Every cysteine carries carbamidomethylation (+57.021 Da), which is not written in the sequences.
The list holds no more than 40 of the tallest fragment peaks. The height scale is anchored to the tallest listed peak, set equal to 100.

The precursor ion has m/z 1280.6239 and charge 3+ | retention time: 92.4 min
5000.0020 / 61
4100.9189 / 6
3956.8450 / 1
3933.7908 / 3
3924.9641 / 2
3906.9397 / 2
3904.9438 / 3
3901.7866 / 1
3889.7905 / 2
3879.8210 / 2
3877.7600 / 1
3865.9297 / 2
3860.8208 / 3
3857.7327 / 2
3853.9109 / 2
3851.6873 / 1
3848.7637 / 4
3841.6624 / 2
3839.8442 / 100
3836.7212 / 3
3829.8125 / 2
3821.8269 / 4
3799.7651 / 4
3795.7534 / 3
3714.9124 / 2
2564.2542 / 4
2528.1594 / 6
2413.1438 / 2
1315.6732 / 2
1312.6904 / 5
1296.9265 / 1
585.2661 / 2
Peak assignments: 3839.8442 (precursor), 2528.1594 (b23), 1312.6904 (y11), 2564.2542 (y22), 2413.1438 (b22), 585.2661 (b5)
Proposed sequence: NNDQLGYTDAAINLHTDQPFIADPPGMQLLQCIR, 0.60

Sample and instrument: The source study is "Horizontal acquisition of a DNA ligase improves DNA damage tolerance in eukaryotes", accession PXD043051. Sample: Adineta vaga. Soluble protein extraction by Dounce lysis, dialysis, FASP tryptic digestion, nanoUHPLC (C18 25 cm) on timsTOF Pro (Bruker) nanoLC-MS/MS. Sample details: material: whole animal soluble protein extract. The enzyme used for digestion was trypsin. The data come from timsTOF Pro.